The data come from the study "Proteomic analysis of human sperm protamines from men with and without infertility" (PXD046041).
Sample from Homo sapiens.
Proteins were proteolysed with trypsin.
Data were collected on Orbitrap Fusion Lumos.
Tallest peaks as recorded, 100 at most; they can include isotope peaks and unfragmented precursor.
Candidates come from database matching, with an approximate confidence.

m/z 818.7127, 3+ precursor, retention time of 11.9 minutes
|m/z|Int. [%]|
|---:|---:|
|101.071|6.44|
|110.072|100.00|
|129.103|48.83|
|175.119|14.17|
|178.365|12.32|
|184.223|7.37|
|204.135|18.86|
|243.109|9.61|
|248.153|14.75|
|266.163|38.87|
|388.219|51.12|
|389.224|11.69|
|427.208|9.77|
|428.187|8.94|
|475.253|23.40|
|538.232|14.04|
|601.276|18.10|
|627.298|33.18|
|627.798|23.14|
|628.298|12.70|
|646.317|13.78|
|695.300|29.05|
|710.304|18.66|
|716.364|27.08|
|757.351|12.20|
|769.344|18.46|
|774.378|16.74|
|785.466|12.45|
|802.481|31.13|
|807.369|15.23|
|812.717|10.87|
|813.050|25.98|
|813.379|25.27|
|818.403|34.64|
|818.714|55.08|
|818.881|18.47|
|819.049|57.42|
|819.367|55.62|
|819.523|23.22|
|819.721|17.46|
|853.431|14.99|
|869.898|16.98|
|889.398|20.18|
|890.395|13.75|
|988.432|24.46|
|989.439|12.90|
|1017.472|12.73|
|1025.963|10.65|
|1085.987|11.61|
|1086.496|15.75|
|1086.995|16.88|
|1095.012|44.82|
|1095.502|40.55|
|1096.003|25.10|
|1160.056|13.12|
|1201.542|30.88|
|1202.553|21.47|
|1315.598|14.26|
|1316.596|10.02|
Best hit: HKGGQAHHGTQNPSQDQGNSPSGK
ID confidence: very strong, 99%
Theoretical neutral mass: 2453.1181 Da | Share of listed intensity explained: 66% | Bonds covered: 12 of 23 | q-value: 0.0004 | Source protein: Semenogelin-2 (SEMG2, Q02383) | Position in protein: 130-153 | Cleavage: one end was not made by the enzyme
Peaks accounted for: 204.135 = y2, 388.219 = y4, 475.253 = y5, 646.317 = y7, 774.378 = y8, 889.398 = y9, 1017.472 = y10, 1201.542 = y12, 601.276 = y12++, 1315.598 = y13, 869.898 = y17++, 1095.012 = y22++, 266.163 = b2, 716.364 = b7, 853.431 = b8, 427.208 = b8++, 627.298 = b12++, 129.103 = y1-H2O, 757.351 = y8-NH3, 1085.987 = y22-H2O++, 248.153 = b2-H2O, 812.717 = p-H2O+++, 813.050 = p-NH3+++, 818.714 = p+++, 243.109 = internal-QN, 101.071 = imm. Q, 110.072 = imm. H, 389.224 = y4 iso1, 627.798 = b12++ iso1, 628.298 = b12++ iso2, 813.379 = p-NH3+++ iso1, 819.049 = p+++ iso1, 890.395 = y9 iso1, 1086.496 = y22-H2O++ iso1, 1086.995 = y22-H2O++ iso2, 1202.553 = y12 iso1, 1316.596 = y13 iso1